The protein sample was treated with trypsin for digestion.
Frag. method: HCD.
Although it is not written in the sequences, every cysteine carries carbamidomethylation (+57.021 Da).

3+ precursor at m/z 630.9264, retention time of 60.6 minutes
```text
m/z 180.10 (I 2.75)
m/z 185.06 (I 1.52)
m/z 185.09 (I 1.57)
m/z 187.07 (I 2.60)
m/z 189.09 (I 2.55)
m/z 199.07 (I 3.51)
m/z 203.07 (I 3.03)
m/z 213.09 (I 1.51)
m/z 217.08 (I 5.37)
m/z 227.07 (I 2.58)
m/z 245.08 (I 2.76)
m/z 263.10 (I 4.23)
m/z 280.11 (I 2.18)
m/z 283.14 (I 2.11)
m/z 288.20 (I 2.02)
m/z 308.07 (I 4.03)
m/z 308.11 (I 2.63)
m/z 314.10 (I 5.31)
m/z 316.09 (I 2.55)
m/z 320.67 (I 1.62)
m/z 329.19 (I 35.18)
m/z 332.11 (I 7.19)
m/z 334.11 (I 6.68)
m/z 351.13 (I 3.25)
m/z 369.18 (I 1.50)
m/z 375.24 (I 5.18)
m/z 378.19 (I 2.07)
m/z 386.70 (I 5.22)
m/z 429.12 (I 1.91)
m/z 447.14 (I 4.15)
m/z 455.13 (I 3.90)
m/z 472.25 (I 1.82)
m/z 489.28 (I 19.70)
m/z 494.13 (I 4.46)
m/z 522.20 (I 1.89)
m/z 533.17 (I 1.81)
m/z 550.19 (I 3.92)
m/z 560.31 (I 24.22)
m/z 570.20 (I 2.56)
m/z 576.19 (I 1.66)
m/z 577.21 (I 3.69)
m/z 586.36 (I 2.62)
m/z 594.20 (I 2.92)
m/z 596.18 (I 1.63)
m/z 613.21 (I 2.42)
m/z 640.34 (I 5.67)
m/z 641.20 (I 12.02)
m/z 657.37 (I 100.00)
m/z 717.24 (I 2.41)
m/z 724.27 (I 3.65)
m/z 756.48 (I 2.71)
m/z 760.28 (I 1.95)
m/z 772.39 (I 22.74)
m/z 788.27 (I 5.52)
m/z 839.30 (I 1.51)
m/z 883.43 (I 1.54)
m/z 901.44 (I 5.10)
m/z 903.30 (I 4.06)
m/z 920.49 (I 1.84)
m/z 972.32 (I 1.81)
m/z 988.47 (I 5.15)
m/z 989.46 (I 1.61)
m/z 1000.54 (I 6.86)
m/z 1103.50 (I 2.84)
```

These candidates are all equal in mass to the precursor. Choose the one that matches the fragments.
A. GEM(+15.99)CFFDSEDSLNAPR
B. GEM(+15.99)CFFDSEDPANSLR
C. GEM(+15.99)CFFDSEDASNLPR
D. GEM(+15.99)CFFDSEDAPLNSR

Option B: GEM(+15.99)CFFDSEDPANSLR. Matches among the b and y ions: 13 for A, 17 for B, 13 for C and 14 for D.

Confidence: almost certain, 99%
Annotated peaks:
* 185.06 = internal DS-H2O
* 185.09 = internal DP-CO
* 187.07 = b2
* 189.09 = internal SE-CO
* 199.07 = internal SE-H2O
* 203.07 = internal DS
* 213.09 = internal DP
* 217.08 = internal SE
* 227.07 = internal ED-H2O
* 245.08 = internal ED
* 263.10 = internal FD
* 280.11 = internal CF-CO
* 283.14 = internal PAN
* 288.20 = y2
* 308.07 = internal M(+15.99)C
* 308.11 = internal CF
* 314.10 = internal DSE-H2O
* 316.09 = b3-H2O
* 320.67 = y6-NH3++
* 329.19 = y6++
* 332.11 = internal DSE
* 334.11 = b3
* 375.24 = y3
* 378.19 = y7-NH3++
* 386.70 = y7++
* 447.14 = internal DSED
* 472.25 = y4-NH3
* 489.28 = y4
* 494.13 = b4
* 560.31 = y5
* 570.20 = internal CFFD
* 577.21 = b5-CH4SO
* 613.21 = a5
* 640.34 = y6-NH3
* 641.20 = b5
* 657.37 = y6
* 724.27 = b6-CH4SO
* 760.28 = a6
* 772.39 = y7
* 788.27 = b6
* 839.30 = b7-CH4SO
* 883.43 = y8-H2O
* 901.44 = y8
* 903.30 = b7
* 972.32 = b8-H2O
* 988.47 = y9
* 1103.50 = y10